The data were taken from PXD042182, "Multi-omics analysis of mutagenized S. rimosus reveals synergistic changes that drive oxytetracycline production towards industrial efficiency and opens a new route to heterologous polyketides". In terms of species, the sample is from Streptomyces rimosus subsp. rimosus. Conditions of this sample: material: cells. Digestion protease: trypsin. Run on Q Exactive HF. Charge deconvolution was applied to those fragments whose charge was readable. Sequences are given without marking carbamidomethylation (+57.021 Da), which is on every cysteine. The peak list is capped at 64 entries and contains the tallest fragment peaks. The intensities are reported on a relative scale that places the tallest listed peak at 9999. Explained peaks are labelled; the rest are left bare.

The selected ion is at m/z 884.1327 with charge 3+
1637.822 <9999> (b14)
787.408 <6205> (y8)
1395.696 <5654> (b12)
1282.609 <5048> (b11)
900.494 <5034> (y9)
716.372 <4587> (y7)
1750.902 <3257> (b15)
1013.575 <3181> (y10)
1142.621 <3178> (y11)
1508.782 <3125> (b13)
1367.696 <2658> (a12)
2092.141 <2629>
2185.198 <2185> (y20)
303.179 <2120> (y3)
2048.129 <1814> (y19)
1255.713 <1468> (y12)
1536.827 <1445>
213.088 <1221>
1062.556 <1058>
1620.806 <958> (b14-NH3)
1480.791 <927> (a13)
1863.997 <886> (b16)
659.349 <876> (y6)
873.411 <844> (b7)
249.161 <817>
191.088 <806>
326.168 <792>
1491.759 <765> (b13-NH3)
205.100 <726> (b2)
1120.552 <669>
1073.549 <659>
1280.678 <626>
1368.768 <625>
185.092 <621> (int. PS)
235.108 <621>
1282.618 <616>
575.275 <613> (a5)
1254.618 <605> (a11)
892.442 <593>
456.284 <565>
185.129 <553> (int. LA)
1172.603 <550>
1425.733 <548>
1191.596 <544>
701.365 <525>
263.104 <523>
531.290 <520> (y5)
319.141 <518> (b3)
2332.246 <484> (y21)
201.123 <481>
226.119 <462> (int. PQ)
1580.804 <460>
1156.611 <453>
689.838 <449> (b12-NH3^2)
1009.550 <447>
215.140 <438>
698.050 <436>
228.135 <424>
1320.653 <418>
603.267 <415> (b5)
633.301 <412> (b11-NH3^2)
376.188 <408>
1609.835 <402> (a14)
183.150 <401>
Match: GFNFHNRPSPQLLEILAGQLDAGR [confident, 99%]
Modified residues: none | Monoisotopic mass: 2649.3776 Da | Mass error: -0.5 ppm | Protein match: Zinc-type alcohol dehydrogenase-like protein (SRIMR7_20335, A0ABY3Z2K5) | Species: Streptomyces rimosus | Neutral mass: 2649.376 Da | Order not fixed by the main ion series: G1-F2, N6-R7, P8-Q11, L20-D21, A22-R24